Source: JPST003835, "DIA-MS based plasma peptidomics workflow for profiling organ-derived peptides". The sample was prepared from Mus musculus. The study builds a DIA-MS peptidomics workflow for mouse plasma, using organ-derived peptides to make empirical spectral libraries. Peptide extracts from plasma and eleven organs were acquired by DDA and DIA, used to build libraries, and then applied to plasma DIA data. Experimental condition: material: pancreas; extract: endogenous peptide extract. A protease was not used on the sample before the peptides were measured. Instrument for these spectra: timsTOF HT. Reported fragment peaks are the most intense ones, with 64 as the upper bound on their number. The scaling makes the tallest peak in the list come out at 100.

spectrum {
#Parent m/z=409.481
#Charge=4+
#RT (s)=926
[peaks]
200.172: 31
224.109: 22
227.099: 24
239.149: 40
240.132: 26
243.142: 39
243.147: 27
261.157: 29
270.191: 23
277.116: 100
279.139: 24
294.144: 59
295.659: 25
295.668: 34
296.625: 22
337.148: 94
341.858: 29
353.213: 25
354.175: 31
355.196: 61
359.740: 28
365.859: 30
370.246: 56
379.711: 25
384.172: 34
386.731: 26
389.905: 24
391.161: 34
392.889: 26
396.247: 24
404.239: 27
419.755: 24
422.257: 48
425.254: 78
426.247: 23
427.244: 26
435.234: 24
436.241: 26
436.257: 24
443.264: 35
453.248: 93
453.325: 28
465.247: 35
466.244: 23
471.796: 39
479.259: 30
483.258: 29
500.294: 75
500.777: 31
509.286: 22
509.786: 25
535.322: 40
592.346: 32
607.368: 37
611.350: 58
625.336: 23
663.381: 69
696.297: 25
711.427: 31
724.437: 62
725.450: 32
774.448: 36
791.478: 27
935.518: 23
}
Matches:
* FENKVPEKQKLFQ [99%]
PTMs: none; Monoisotopic mass: 1633.8828 Da; Bond coverage: 7 of 12; Source protein: Cytochrome c oxidase subunit 7A2, mitochondrial (Cox7a2, P48771); Species: Mus musculus; Precursor neutral mass: 1633.895 Da; Residues whose order the peaks leave open: F1-E2, K4-V5, P6-E7, K10-L11, F12-Q13
Assigned peaks:
277.12: b2
294.14: y2
355.20: int. PEK
370.25: int. QKL
391.16: b3
396.25: y6++
483.26: int. PEKQ
500.78: y8-NH3++
509.29: y8++
509.79: y8++ iso1
535.32: y4
611.35: int. PEKQK
663.38: y5
724.44: int. PEKQKL
774.45: y6-NH3
791.48: y6